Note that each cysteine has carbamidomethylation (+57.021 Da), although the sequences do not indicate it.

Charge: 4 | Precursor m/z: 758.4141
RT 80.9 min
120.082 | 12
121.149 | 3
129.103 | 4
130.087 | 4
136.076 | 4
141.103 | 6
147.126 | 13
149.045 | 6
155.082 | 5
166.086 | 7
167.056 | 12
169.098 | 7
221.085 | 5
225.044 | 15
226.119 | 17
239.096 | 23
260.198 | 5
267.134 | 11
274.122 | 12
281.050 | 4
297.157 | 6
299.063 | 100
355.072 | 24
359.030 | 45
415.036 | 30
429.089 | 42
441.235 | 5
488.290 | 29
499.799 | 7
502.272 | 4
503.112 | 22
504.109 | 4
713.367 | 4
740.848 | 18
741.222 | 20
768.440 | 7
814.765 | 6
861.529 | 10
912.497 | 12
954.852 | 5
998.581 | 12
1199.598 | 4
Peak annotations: 260.198 is y2 | 488.290 is y4 | 861.529 is y7 | 998.581 is y8 | 499.799 is y8++ | 768.440 is y14++ | 954.852 is y27+++ | 169.098 is b2 | 226.119 is b3 | 297.157 is b4 | 129.103 is y1-H2O | 130.087 is y1-NH3 | 141.103 is a2 | 120.082 is imm. F | 136.076 is imm. Y
Sequence: APGAYLQSSLHGAELPGQAALHFLIPMLK - 90%
Mods: none
Chemical formula: C140H220N36O37S
Calculated mass: 3029.6161 Da
Precursor mass error: +3.7 ppm
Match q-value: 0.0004
Protein match: Succinylglutamate desuccinylase/Aspartoacylase catalytic domain-containing protein (BruAb1_0312, Q57F72)
Protein positions: 31-59
Species: Brucella abortus
Order not fixed by the main ion series: A1-P2, Y5-L15, P16-L21, F23-I25, P26-M27, L28-K29

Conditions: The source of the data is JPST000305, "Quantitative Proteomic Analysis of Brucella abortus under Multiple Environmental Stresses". Organism of origin: Brucella abortus. Experimental condition: strain: 104-M; material: cells. Peptides were generated by digestion with trypsin. Acquisition was done on Q Exactive.